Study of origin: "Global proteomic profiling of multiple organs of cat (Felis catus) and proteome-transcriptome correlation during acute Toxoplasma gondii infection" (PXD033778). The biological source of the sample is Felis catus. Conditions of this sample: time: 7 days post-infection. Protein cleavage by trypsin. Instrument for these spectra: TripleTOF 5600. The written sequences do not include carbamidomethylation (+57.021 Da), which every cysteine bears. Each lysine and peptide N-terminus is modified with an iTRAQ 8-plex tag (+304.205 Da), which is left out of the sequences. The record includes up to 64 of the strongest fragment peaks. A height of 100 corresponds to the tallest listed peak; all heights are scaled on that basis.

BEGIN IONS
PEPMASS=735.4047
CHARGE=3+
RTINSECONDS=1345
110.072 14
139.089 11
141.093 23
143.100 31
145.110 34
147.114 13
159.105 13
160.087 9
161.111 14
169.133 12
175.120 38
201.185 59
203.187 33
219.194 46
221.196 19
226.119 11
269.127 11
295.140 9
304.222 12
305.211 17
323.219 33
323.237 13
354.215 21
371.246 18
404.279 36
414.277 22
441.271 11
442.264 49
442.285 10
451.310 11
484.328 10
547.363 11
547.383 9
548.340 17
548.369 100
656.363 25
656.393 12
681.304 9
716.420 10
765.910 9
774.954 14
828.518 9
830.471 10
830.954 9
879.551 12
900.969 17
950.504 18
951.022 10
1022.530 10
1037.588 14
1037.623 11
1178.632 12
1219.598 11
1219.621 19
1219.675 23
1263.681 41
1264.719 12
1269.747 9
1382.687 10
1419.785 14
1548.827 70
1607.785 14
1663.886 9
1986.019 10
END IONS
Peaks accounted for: 175.12 -> y1, 371.25 -> y3, 484.33 -> y4, 879.55 -> y8, 1037.62 -> y10, 1263.68 -> y12, 1419.79 -> y13, 1548.83 -> y14, 1663.89 -> y15, 900.97 -> y16^2+, 404.28 -> b1, 656.36 -> b3, 1382.69 -> b10, 1607.79 -> b12, 354.22 -> y3-NH3, 765.91 -> y14-H2O^2+, 110.07 -> imm H, 305.21 -> whole tag
ID: VHDERPEASGPQLLPVR [0.99]
Mods: only the fixed ones; Calculated monoisotopic mass: 2203.2016 Da; Intensity explained: 31%; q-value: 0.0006; From protein: NAD kinase 2, mitochondrial (NADK2, A0ABI7YD83); Residues whose order the peaks leave open: P6-E7, A8-S9, P11-Q12, P15-V16